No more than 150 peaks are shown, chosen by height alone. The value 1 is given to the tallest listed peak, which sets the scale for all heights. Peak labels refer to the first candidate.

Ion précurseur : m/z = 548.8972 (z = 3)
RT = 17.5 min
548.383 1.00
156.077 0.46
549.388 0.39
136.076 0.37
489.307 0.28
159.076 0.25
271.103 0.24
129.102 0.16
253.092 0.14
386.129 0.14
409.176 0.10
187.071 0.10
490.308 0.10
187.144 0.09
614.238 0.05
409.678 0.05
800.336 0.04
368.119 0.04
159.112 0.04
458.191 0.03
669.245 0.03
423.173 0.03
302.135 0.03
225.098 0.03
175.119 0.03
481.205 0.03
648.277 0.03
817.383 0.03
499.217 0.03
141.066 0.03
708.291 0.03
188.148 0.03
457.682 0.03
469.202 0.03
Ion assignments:
136.076,immonium Y
156.077,y1
159.076,a2
187.071,b2
225.098,internal HS
253.092,y2-H2O
271.103,y2
302.135,internal SVD
368.119,y3-H2O
386.129,y3
423.173,b7²⁺
457.682,b8-H2O²⁺
469.202,y8²⁺
481.205,y4-H2O
499.217,y4
614.238,y5
648.277,y11²⁺
708.291,b6
800.336,y7
Candidates:
1. DAYKDDHSVDIDDH, secure
Formula: C68H97N19O29; Calculated mass: 1643.6700 Da; Mass error: -0.1 ppm; Explained intensity: 47%; Backbone bonds with an ion: 9 of 13; Protein match: GPI anchored protein, putative (AFUB_066710, B0Y6F1); Position in protein: 243-256; Termini: one end was not made by the enzyme

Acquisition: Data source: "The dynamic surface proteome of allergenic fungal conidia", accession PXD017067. Sample conditions: material: resting conidia. The digestion used trypsin. Spectrometer: Q Exactive.